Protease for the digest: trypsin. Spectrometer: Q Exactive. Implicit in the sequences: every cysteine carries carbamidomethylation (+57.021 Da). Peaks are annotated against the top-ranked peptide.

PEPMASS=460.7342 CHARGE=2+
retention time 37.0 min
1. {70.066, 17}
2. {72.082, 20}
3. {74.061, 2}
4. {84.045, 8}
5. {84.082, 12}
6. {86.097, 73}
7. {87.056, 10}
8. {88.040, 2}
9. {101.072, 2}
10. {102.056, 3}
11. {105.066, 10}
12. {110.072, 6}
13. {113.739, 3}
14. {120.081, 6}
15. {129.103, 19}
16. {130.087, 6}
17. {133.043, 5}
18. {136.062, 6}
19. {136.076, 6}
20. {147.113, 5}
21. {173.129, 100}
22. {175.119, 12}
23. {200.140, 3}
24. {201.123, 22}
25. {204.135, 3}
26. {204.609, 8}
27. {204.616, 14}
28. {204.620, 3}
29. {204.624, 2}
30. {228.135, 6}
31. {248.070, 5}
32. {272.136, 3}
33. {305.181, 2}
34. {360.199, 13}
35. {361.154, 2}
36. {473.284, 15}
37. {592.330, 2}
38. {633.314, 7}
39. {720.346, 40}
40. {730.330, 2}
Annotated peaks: y1 +R = 175.119, y3 +AN = 360.199, y4 +L = 473.284, y5 +C = 633.314, y6 +S = 720.346, b2 +SL = 201.123, y2-NH3 = 272.136, a2 = 173.129, internal SC = 248.070, internal LSC = 361.154, imm. L/I = 86.097, imm. N = 87.056, imm. C(cam) = 133.043
Peptide candidates:
#1 SLSCLANR - 99%
Elemental formula: C36H65N13O13S; Precursor error: -0.8 ppm; Matched intensity: 63%; Precursor neutral mass: 919.454 Da; Stretches of unproven order: S1-L2, A6-N7